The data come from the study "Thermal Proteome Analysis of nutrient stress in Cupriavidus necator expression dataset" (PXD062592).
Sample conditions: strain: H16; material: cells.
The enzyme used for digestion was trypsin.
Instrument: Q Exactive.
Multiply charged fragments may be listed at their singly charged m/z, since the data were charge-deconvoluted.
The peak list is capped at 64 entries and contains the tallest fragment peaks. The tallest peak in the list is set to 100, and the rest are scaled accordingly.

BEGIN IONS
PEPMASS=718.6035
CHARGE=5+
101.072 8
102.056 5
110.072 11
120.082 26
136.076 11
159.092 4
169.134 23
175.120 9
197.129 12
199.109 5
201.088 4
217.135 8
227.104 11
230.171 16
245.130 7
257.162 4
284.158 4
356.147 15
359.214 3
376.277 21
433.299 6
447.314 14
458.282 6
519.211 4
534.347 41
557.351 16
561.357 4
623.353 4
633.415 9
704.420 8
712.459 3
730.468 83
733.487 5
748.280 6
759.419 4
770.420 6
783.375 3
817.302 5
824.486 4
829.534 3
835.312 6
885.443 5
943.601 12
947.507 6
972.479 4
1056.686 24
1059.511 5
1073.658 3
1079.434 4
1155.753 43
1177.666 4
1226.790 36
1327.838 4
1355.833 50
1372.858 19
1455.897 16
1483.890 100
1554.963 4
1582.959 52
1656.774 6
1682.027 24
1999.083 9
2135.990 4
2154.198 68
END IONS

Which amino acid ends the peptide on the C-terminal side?
K, lysine.

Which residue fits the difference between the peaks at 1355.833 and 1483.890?
The match is glutamine (Q): gap 128.057, residue mass 128.059.

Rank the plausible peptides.
[TMT6plex]-VK[TMT6plex]QELVAEQVVPEEYGGDSPFVPVSAK[TMT6plex]
Match probability: 0.99

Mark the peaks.
101.072 Imm-Q, 102.056 Imm-E, 120.082 Imm-F, 136.076 Imm-Y, 169.134 internal VP-CO, 197.129 internal VP, 199.109 internal PE-CO, 201.088 internal AE, 217.135 internal PF-CO, 227.104 internal PE, 230.171 whole tag, 245.130 internal PF, 356.147 internal PEE, 376.277 y1, 447.314 y2, 519.211 internal PEEY, 534.347 y3, 633.415 y4, 712.459 y5-H2O, 730.468 y5, 829.534 y6, 943.601 b4, 1056.686 b5, 1073.658 y8, 1155.753 b6, 1226.790 b7, 1327.838 a8, 1355.833 b8, 1455.897 a9, 1483.890 b9, 1554.963 a10, 1582.959 b10, 1682.027 b11

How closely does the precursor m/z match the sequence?
Taking 718.6012 as the calculated m/z, the error equals +3.2 ppm.

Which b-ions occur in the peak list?
b4, b5, b6, b7, b8, b9, b10 and b11.

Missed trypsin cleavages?
1 altogether: after K2.

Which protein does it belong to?
Translation initiation factor IF-2 (infB, Q0K9B9), residues 583 to 609.